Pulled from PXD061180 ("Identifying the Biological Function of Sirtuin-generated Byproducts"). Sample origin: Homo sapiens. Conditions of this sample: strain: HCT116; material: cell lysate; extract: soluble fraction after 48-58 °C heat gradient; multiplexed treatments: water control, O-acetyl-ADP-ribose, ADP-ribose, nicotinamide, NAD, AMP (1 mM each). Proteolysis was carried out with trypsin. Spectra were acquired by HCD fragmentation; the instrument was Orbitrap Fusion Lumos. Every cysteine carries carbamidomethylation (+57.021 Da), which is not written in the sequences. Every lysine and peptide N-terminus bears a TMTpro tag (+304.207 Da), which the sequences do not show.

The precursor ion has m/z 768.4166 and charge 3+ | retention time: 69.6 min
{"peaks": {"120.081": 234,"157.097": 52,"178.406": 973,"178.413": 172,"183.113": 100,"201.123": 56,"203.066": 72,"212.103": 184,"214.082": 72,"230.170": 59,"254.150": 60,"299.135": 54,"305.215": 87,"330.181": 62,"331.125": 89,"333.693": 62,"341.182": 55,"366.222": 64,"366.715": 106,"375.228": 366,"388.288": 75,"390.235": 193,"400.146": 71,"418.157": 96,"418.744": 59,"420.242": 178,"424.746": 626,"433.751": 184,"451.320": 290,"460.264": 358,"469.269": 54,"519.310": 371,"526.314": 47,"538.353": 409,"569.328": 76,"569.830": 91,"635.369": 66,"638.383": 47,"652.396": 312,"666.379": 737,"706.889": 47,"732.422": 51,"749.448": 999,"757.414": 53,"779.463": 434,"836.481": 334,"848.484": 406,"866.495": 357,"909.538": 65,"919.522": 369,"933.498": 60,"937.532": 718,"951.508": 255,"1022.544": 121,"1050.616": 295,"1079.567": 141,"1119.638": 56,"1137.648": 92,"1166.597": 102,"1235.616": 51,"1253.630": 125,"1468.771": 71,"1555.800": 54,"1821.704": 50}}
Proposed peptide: DVFLSAISSGADSPNSK
Confidence: 99%
PTMs: only the fixed ones
Chemical formula: C88[13C]14H165N21[15N]4O34
Precursor mass error: -1.0 ppm
Share of listed intensity explained: 71%
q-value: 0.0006
Taxon: Homo sapiens
Precursor neutral mass: 2302.228 Da
Residues whose order the peaks leave open: none
Peaks accounted for:
- imm(F), 120.081
- int LS-H2O, 183.113
- int LS, 201.123
- int DS, 203.066
- int PN, 212.103
- int SPN, 299.135
- whole tag, 305.215
- int SGAD, 331.125
- y4-H2O²⁺, 366.222
- y4-NH3²⁺, 366.715
- y4²⁺, 375.228
- y5²⁺, 418.744
- b1, 420.242
- y1, 451.320
- b2, 519.310
- y2, 538.353
- y3-NH3, 635.369
- a3, 638.383
- y3, 652.396
- b3, 666.379
- y4-NH3, 732.422
- y4, 749.448
- b4, 779.463
- y5, 836.481
- b5-H2O, 848.484
- b5, 866.495
- a6, 909.538
- b6-H2O, 919.522
- y6-H2O, 933.498
- b6, 937.532
- y6, 951.508
- y7, 1022.544
- b7, 1050.616
- y8, 1079.567
- b8-H2O, 1119.638
- b8, 1137.648
- y9, 1166.597
- y10-H2O, 1235.616
- y10, 1253.630